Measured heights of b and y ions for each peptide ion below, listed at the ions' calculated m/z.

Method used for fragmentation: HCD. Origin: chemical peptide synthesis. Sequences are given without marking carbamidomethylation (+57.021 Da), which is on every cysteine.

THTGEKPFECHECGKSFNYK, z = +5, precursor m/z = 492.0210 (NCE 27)
```
147.113 [11] y1;
239.114 [72] b2;
310.176 [5] y2;
327.664 [3] b6^2+;
329.663 [4] y5^2+;
340.162 [13] b3;
376.190 [3] b7^2+;
397.183 [5] b4;
422.222 [3] y7^2+;
423.861 [5] y10^3+;
424.219 [12] y3;
442.196 [8] b11^3+;
477.204 [23] y11^3+;
485.210 [20] b12^3+;
502.237 [17] y8^2+;
514.246 [7] b9^2+;
520.219 [2] y12^3+;
526.226 [32] b5;
557.561 [3] b14^3+;
566.758 [16] y9^2+;
569.241 [24] y13^3+;
571.287 [8] y4;
594.261 [5] b10^2+;
600.259 [3] b15^3+;
601.592 [100] y14^3+;
635.288 [12] y10^2+;
644.291 [6] y15^3+;
654.321 [12] b6;
658.320 [16] y5;
662.791 [3] b11^2+;
706.312 [9] y17^3+;
715.303 [7] y11^2+;
716.307 [3] b18^3+;
779.824 [6] y12^2+;
853.359 [8] y13^2+;
901.885 [5] y14^2+
```

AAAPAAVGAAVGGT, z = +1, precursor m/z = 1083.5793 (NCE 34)
```
143.081 [8] b2;
177.087 [3] y2;
214.119 [20] b3;
234.108 [2] y3;
311.171 [83] b4;
333.177 [13] y4;
382.208 [100] b5;
404.214 [4] y5;
453.246 [100] b6;
532.273 [4] y7;
552.314 [44] b7;
609.336 [84] b8;
631.341 [6] y8;
680.373 [72] b9;
702.378 [2] y9;
751.410 [33] b10;
850.478 [3] b11;
870.468 [7] y11
```

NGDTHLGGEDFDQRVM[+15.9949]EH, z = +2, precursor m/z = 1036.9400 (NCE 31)
```
156.077 [23] y1;
172.072 [6] b2;
285.119 [8] y2;
287.099 [12] b3;
388.146 [12] b4;
432.155 [11] y3;
525.205 [93] b5;
638.289 [100] b6;
687.324 [8] y5;
695.311 [22] b7;
774.841 [12] y13^2+;
815.383 [66] y6;
843.370 [39] y14^2+;
881.375 [15] b9;
893.894 [47] y15^2+;
894.884 [8] b16^2+;
930.410 [9] y7;
951.408 [10] y16^2+;
959.405 [24] b17^2+;
979.919 [7] y17^2+;
1077.478 [24] y8;
1143.470 [7] b11;
1192.505 [7] y9;
1258.497 [38] b12;
1378.569 [11] y11;
1435.591 [75] y12;
1548.675 [21] y13
```

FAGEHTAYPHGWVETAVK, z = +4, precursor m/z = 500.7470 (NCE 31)
```
147.113 [20] y1;
219.113 [14] b2;
246.181 [7] y2;
271.622 [2] b5^2+;
276.134 [1] b3;
317.218 [3] y3;
322.145 [1] b6^2+;
371.170 [1] b10^3+;
390.177 [1] b11^3+;
405.177 [1] b4;
418.266 [7] y4;
439.196 [2] b8^2+;
452.204 [2] b12^3+;
513.772 [7] y9^2+;
532.604 [21] y14^3+;
542.236 [2] b5;
547.309 [8] y5;
556.251 [3] b10^2+;
562.298 [14] y10^2+;
575.618 [2] y15^3+;
584.762 [3] b11^2+;
594.625 [53] y16^3+;
618.304 [97] y17^3+;
618.625 [100] b17^3+;
643.830 [4] y11^2+;
646.377 [12] y6;
677.802 [2] b12^2+;
679.349 [7] y12^2+;
714.321 [2] b7;
727.336 [2] b13^2+;
729.872 [12] y13^2+;
791.857 [3] b14^2+;
798.402 [3] y14^2+;
832.456 [6] y7;
842.381 [1] b15^2+;
877.384 [3] b8;
889.478 [22] y8;
1026.537 [3] y9;
1123.589 [2] y10
```

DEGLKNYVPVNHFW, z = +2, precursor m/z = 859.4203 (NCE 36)
```
205.097 [14] y1;
245.077 [46] b2;
302.098 [100] b3;
352.166 [20] y2;
410.695 [1] b7^2+;
415.182 [13] b4;
489.224 [21] y3;
508.756 [2] b9^2+;
543.277 [5] b5;
603.267 [11] y4;
652.333 [1] y10^2+;
657.320 [14] b6;
683.841 [4] b12^2+;
702.336 [2] y5;
757.375 [1] b13^2+;
799.389 [43] y6;
820.384 [18] b7;
898.457 [7] y7;
919.452 [28] b8;
1016.505 [2] b9;
1061.520 [3] y8;
1115.573 [5] b10;
1175.563 [3] y9;
1229.616 [7] b11;
1303.658 [2] y10
```

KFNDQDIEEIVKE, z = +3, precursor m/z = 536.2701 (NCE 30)
```
148.060 [28] y1;
244.658 [3] y4^2+;
276.155 [64] y2;
317.153 [4] b5^2+;
373.700 [1] y6^2+;
374.667 [12] b6^2+;
375.224 [34] y3;
390.214 [5] b3;
430.242 [2] y7^2+;
431.209 [1] b7^2+;
488.308 [21] y4;
495.730 [2] b8^2+;
505.241 [13] b4;
616.793 [1] b10^2+;
617.350 [38] y5;
633.299 [7] b5;
746.393 [52] y6;
748.326 [100] b6;
859.477 [5] y7;
861.410 [19] b7;
974.504 [3] y8;
990.453 [7] b8;
1119.495 [8] b9;
1232.579 [2] b10;
1331.633 [1] y11;
1331.648 [1] b11
```